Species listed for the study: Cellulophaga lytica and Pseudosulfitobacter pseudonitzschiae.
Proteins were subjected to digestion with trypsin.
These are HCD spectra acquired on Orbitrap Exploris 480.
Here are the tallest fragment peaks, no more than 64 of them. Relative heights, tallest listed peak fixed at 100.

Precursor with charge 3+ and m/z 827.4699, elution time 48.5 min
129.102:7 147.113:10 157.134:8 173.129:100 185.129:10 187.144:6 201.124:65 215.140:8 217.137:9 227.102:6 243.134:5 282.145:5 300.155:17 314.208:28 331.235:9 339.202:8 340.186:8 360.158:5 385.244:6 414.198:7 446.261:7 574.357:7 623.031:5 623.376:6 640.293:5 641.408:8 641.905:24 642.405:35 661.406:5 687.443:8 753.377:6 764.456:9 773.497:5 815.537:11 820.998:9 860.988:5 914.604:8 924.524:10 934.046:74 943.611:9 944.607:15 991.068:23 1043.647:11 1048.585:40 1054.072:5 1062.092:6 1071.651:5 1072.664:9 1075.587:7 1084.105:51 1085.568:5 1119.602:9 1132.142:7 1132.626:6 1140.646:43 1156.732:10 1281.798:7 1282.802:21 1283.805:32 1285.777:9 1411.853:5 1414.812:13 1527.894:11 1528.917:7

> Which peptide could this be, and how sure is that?
SILADNPELLEELEVKIKDAIK (confidence 0.99)

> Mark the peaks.
129.102 is y1-H2O, 147.113 is y1, 157.134 is LA-CO internal, 173.129 is a2, 185.129 is LA internal, 201.124 is b2, 215.140 is EL-CO internal, 227.102 is PE internal, 243.134 is EL internal, 300.155 is LAD internal, 314.208 is b3, 331.235 is y3, 340.186 is PEL internal, 385.244 is b4, 414.198 is LADN internal, 446.261 is y4, 574.357 is y5, 687.443 is y6, 764.456 is y13^2, 815.537 is y7, 820.998 is y14^2, 914.604 is y8, 934.046 is y16^2, 991.068 is y17^2, 1043.647 is y9, 1048.585 is y18^2, 1075.587 is b19^2, 1084.105 is y19^2, 1140.646 is y20^2, 1156.732 is y10, 1285.777 is y11, 1414.812 is y12, 1527.894 is y13